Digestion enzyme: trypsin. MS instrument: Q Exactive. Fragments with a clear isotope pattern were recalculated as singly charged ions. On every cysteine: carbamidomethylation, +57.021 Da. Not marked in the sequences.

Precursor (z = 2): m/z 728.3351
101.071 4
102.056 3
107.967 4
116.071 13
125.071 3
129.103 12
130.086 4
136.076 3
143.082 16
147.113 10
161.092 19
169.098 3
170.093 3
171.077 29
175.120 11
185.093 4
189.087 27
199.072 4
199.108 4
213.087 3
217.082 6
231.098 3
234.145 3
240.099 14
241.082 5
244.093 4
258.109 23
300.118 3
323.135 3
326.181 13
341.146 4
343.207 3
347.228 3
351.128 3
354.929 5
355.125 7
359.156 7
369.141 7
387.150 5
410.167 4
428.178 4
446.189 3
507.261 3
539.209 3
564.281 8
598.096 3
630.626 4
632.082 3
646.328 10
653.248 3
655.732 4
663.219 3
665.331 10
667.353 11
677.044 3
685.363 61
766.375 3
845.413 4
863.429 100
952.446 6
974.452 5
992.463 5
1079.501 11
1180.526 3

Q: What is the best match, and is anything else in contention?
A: STSTSEPTTGCSLK
P(correct): 99%

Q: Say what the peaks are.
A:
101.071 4 n/a
102.056 3 imm. E
107.967 4 n/a
116.071 13 n/a
125.071 3 n/a
129.103 12 y(1)-18
130.086 4 y(1)-17
136.076 3 n/a
143.082 16 n/a
147.113 10 y(1)
161.092 19 a(2)
169.098 3 n/a
170.093 3 n/a
171.077 29 b(2)-18
175.120 11 n/a
185.093 4 n/a
189.087 27 b(2)
199.072 4 SE-18 internal
199.108 4 PT internal
213.087 3 n/a
217.082 6 SE internal
231.098 3 n/a
234.145 3 n/a
240.099 14 n/a
241.082 5 n/a
244.093 4 n/a
258.109 23 b(3)-18
300.118 3 n/a
323.135 3 n/a
326.181 13 n/a
341.146 4 n/a
343.207 3 n/a
347.228 3 y(3)
351.128 3 n/a
354.929 5 n/a
355.125 7 n/a
359.156 7 b(4)-18
369.141 7 n/a
387.150 5 n/a
410.167 4 n/a
428.178 4 n/a
446.189 3 b(5)-18
507.261 3 y(4)
539.209 3 n/a
564.281 8 y(5)
598.096 3 n/a
630.626 4 n/a
632.082 3 n/a
646.328 10 n/a
653.248 3 n/a
655.732 4 n/a
663.219 3 n/a
665.331 10 y(6)
667.353 11 n/a
677.044 3 n/a
685.363 61 n/a
766.375 3 y(7)
845.413 4 y(8)-18
863.429 100 y(8)
952.446 6 n/a
974.452 5 y(9)-18
992.463 5 y(9)
1079.501 11 y(10)
1180.526 3 n/a

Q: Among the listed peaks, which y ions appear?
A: y1, y3, y4, y5, y6, y7, y8, y9 and y10.

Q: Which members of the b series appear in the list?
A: b2.

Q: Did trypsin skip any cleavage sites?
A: No.

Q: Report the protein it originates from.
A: Zinc finger protein 280C (ZNF280C, Q8ND82), residues 724 to 737.